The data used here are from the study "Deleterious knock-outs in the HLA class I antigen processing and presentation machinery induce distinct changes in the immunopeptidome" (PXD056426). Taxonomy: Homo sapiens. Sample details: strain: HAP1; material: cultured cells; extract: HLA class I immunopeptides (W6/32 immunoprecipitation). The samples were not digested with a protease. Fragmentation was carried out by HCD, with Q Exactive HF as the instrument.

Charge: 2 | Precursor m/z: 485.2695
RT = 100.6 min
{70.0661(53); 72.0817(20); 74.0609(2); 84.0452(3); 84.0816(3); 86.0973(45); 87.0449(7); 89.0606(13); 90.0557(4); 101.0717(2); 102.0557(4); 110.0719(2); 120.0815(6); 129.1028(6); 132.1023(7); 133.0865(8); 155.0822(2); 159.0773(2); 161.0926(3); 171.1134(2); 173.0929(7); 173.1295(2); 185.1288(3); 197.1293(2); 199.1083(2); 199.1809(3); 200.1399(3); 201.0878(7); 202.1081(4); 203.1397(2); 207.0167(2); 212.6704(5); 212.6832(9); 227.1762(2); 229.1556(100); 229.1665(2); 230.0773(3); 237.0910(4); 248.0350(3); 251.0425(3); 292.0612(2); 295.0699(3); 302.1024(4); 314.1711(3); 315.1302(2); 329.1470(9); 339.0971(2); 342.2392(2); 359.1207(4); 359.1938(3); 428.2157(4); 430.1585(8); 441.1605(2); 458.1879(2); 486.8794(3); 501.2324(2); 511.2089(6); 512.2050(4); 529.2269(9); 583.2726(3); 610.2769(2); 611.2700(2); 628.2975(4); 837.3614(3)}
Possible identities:
#1 AENDVVIPL: very strong, 99%
Molecular formula: C43H72N10O15 | Calculated mass: 968.5179 Da | Precursor mass error: +6.8 ppm | Bonds covered: 7 of 8 | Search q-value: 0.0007 | From protein: Carboxymethylenebutenolidase homolog (CMBL, Q96DG6) | Protein positions: 176-184 | Taxon: Homo sapiens
Fragment assignments: y1 at 132.1023 | y2 at 229.1556 | y3 at 342.2392 | b2 at 201.0878 | b3 at 315.1302 | b4 at 430.1585 | b5 at 529.2269 | b6 at 628.2975 | b5-NH3 at 512.2050 | b6-NH3 at 611.2700 | a2 at 173.0929 | a5 at 501.2324 | internal-ND at 230.0773 | internal-DVV at 314.1711 | internal-NDV at 329.1470 | internal-END at 359.1207 | internal-NDVV at 428.2157 | internal-ENDV at 458.1879 | immonium P at 70.0661 | immonium V at 72.0817 | immonium E-H2O at 84.0452 | immonium L/I at 86.0973 | immonium E at 102.0557